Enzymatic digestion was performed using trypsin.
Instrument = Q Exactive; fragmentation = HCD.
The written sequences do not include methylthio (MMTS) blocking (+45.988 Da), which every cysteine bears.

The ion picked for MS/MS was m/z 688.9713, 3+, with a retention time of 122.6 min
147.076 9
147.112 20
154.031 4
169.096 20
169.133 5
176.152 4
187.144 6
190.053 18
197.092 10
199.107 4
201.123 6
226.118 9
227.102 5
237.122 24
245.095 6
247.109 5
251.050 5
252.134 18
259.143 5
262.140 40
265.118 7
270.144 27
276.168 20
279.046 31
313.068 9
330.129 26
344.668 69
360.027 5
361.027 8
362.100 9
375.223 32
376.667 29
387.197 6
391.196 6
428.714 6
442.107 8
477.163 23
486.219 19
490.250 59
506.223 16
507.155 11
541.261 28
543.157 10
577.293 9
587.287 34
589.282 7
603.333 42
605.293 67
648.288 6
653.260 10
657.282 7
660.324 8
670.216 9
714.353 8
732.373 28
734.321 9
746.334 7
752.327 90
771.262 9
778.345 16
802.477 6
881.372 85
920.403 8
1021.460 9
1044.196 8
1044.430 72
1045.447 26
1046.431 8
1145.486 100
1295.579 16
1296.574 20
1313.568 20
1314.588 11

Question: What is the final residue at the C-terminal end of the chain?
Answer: Residue: lysine (K).

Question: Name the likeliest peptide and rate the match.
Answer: FKDDVM[+15.9949]PATYCEIDLDK
Confidence: high, 99%

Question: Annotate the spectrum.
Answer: y1 (147.112); int. PA (169.096); int. TY-CO (237.122); int. M[+15.9949]P (245.095); int. VM[+15.9949] (247.109); int. CE-CO (251.050); int. PAT-H2O (252.134); b2-NH3 (259.143); y2 (262.140); int. TY (265.118); int. PAT (270.144); b2 (276.168); int. CE (279.046); int. YC (313.068); int. DDV (330.129); y3 (375.223); b6^2+ (376.667); b3 (391.196); int. YCE (442.107); int. DDVM[+15.9949] (477.163); y4 (490.250); b4 (506.223); int. CEID (507.155); int. TYCE (543.157); a5 (577.293); b5-H2O (587.287); y5 (603.333); b5 (605.293); y11-H2O^2+ (648.288); y11^2+ (657.282); y6 (732.373); b6-H2O (734.321); b6 (752.327); y7 (881.372); b8 (920.403); b9 (1021.460); y8 (1044.430); y9 (1145.486); y11-H2O (1295.579); y11-H2O iso1 (1296.574); y11 (1313.568)

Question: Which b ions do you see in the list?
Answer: b2, b3, b4, b5, b6, b8 and b9.

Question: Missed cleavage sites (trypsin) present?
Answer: 1 skipped, after K2.

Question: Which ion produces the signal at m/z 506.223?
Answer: m/z 506.223 is due to b4, that is, the first 4 residues (FKDD), charge 1+.

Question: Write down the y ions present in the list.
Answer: y1, y2, y3, y4, y5, y6, y7, y8, y9 and y11.